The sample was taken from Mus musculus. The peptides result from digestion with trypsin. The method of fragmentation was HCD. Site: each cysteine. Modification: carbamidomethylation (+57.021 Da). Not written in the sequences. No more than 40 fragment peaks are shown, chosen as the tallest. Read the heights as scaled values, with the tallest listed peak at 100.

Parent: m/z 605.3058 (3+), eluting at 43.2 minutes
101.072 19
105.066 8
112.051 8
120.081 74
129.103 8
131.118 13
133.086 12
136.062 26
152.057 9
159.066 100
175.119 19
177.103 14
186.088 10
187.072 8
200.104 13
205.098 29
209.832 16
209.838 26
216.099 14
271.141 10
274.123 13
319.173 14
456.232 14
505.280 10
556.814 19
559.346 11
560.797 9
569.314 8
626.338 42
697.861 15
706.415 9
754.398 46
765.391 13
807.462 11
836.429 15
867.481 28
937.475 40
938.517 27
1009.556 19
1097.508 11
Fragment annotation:
ion	m/z
immonium F	120.081
y7	754.398
y6	626.338
b2	205.098
y8	867.481
y9	938.517
immonium Q	101.072
y10	1009.556
y1	175.119
y14++	697.861
y3	319.173
internal SQ	216.099
a2	177.103
y4	456.232
b3-H2O	274.123
internal AQ	200.104
internal AQA	271.141
internal QG	186.088
y10++	505.280
y11-NH3++	560.797
y5	569.314
internal GE	187.072
Leading candidate: FGSQGEAQAAIQGLHGSR
Assignment confidence: 0.99
Also possible: -
Molecular formula: C76H120N26O26
Calculated monoisotopic mass: 1812.8867 Da
Bonds covered: 11 of 17
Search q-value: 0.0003
From protein: CUGBP Elav-like family member 6 (Celf6, Q7TN33)
Organism: Mus musculus
Another precursor seems to contribute: ICTASENFLR [z=2] - y6 765.391, y7 836.429, y8 937.475, y9 1097.508